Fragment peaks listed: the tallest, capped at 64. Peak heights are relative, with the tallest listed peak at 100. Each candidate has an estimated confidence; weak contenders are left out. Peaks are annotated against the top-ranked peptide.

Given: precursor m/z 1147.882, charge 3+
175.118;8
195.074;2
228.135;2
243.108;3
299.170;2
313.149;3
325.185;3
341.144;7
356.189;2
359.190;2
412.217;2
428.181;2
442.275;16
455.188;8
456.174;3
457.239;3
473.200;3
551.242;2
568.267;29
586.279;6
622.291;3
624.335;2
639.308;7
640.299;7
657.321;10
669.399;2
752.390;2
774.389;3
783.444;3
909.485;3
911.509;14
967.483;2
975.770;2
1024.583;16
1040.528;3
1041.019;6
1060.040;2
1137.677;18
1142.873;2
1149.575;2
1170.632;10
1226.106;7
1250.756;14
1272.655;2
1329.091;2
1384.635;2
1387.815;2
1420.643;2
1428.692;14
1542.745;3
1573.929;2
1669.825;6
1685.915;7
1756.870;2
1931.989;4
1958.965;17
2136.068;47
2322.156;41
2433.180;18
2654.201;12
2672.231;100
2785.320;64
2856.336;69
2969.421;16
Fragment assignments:
ion	m/z
y1	175.12
y4	442.28
y6	669.40
y7	783.44
y8	911.51
y9	1024.58
y10	1137.68
y11	1250.76
y12	1387.82
y17	1931.99
y19	2136.07
y20	2322.16
y22	2672.23
y23	2785.32
y24	2856.34
y24^2+	1428.69
y25	2969.42
b5	473.20
b6	586.28
b7	657.32
y19-NH3^2+	1060.04
y21-NH3	2433.18
y22-H2O	2654.20
y23-NH3^2+	1384.64
b4-H2O	341.14
b5-H2O	455.19
b5-NH3	456.17
b6-H2O	568.27
b7-H2O	639.31
b7-NH3	640.30
b8-H2O	752.39
internal NL	228.14
internal QN	243.11
internal ANL	299.17
internal NLP	325.19
internal LQN	356.19
Sequence: ETGANLAIC[Cysteinyl]QWGFDDEANHLLLQNNLPAVR (85%)
Formula: C148H229N43O48S2
Monoisotopic mass: 3440.6242 Da
Explained intensity: 85%
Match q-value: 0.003
Protein match: T-complex protein 1 subunit epsilon (CCT5, P48643)
Organism: Homo sapiens

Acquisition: The material is from Homo sapiens. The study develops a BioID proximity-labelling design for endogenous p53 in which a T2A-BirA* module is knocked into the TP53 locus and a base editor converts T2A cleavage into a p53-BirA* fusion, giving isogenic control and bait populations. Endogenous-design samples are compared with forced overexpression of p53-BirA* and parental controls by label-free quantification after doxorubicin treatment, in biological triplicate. The peptides result from digestion with trypsin. Tandem mass spectra were obtained on Q Exactive. Note that fragments of known charge are reported as if singly charged.